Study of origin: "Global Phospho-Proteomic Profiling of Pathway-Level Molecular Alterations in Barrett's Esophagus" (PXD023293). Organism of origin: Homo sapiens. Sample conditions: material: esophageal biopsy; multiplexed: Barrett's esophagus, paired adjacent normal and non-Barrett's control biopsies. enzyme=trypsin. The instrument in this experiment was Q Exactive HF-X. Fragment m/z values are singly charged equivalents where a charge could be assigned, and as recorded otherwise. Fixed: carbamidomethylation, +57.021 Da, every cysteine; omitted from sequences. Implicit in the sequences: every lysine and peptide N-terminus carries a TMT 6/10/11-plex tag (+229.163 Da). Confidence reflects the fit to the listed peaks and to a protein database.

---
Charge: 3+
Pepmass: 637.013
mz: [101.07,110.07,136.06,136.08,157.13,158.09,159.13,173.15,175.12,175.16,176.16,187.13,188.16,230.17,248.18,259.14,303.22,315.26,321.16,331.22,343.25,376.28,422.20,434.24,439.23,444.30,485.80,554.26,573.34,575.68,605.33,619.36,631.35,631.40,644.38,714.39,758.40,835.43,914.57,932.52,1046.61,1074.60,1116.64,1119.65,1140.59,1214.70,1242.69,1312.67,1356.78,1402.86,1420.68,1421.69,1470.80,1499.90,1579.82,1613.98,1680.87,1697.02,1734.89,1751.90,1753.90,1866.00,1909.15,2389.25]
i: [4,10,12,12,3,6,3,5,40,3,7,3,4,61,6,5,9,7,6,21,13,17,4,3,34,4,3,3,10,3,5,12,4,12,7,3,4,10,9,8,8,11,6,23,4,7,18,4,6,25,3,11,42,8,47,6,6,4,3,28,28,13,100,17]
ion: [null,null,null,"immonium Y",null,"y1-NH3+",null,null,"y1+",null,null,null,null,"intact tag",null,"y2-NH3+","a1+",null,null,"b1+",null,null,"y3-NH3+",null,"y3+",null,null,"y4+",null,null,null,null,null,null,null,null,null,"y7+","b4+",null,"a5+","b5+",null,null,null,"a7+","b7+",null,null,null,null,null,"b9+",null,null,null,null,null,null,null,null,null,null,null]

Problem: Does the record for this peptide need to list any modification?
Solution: No modification to report.

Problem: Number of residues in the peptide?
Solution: Residues: 12.

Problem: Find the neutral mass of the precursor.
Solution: From (m/z − 1.00728) × 3 we get 1908.017 Da.

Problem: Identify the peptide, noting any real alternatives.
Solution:
  TPKECPAIDYTR (very strong)

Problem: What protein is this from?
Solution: MOB-like protein phocein (MOB4, Q9Y3A3), residues 115 to 126.

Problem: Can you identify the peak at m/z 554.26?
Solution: You are looking at y4+ at m/z 554.26, which corresponds to the last 4 residues (DYTR), charge 1+.

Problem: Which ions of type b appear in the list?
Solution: b1, b4, b5, b7 and b9.

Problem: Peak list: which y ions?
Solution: y1, y3, y4 and y7.